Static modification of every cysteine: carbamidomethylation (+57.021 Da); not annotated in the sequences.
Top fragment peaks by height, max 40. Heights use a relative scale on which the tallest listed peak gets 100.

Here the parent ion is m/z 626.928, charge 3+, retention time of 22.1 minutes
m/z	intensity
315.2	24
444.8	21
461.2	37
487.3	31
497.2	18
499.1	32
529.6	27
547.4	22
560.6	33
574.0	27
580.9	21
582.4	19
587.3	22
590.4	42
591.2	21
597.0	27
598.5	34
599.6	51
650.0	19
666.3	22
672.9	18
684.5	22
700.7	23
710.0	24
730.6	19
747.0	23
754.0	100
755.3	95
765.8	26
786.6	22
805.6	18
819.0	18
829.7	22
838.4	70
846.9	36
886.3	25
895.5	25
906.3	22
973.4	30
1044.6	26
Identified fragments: y4 at 461.2, y6 at 755.3, y7 at 886.3, y8 at 973.4, y8++ at 487.3, b3 at 315.2, b9 at 906.3, b10++ at 497.2, b13++ at 710.0, b15++ at 838.4, b9-H2O++ at 444.8, b13-H2O++ at 700.7
Possible identities:
1. KADGESCSASMMYQEGK, 99%
Mods: only the fixed ones
Bond coverage: 6 of 16
Source protein: Antithrombin-III (SERPINC1, P01008)
Protein positions: 273-289
Peptide ends: one end was not made by the enzyme

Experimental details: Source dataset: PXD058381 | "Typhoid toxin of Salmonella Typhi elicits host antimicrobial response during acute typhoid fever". The sample was taken from Homo sapiens. Experimental condition: material: blood plasma, immunodepleted of 14 abundant proteins. The digesting enzyme was trypsin. Tandem mass spectra were obtained on LTQ Orbitrap Elite by means of CID fragmentation. Fragment masses are of low resolution, good to about 0.5 m/z.